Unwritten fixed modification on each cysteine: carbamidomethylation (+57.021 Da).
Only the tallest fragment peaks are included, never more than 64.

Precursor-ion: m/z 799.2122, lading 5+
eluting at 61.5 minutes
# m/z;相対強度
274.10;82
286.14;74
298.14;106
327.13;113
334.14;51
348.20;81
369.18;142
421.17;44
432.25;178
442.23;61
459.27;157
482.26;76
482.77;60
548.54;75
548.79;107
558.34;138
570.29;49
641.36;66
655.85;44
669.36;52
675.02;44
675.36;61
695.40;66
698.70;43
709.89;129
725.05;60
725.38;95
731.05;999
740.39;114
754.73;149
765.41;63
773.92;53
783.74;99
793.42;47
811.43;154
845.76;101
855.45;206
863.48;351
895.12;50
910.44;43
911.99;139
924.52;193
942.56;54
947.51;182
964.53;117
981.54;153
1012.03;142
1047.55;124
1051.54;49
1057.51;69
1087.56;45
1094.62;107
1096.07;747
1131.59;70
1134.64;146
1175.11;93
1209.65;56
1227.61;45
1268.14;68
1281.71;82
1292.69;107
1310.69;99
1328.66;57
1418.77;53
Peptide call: GVVGEQGLALGIDTFGESAPAEALYQHFGLTPAHVAAAAR [very strong, 99%]
Chemical formula: C179H275N49O55
Theoretical neutral mass: 3991.0228 Da
Mass error: +0.5 ppm
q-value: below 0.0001
Protein match: Transketolase, chromosomal (cbbTC, P21725)
Taxon: Cupriavidus necator
Measured neutral mass: 3991.025 Da
Peak identities:
mz,ion
274.10,internal-GES
286.14,internal-VGE
298.14,internal-PAE
334.14,internal-FGE
348.20,y7++
369.18,internal-APAE
421.17,internal-DTFG
432.25,y9++
442.23,b5
459.27,y5
482.26,internal-PAEAL
482.77,y10++
558.34,y6
570.29,b6
675.02,y19+++
675.36,y19+++ M+1
695.40,y7
698.70,y20+++
709.89,y14++
731.05,y21+++
740.39,b8
754.73,y22+++
765.41,y15-NH3++
773.92,y15++
783.74,y23+++
793.42,b9-H2O
811.43,b9
845.76,y25+++
855.45,y16++
863.48,y9
911.99,y17++
924.52,b10
947.51,y18++
964.53,y10
981.54,b11
1012.03,y19++
1047.55,y20++
1087.56,y21-NH3++
1094.62,b12
1096.07,y21++
1131.59,y22++
1134.64,y12
1175.11,y23++
1209.65,b13
1268.14,y25++
1281.71,y13
1292.69,b14-H2O
1310.69,b14
1418.77,y14

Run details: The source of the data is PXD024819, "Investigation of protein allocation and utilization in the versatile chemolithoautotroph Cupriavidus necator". Source species: Cupriavidus necator H16. Conditions of this sample: strain: H16 (DSM 428); genome: GCA_000009285.2; material: whole cells; setting: chemostat steady state; medium: minimal medium, ammonium limitation (fructose carbon source); dilution rate: 0.25 per hour. Proteolysis: trypsin. Precursors were fragmented using HCD; instrument: Q Exactive HF.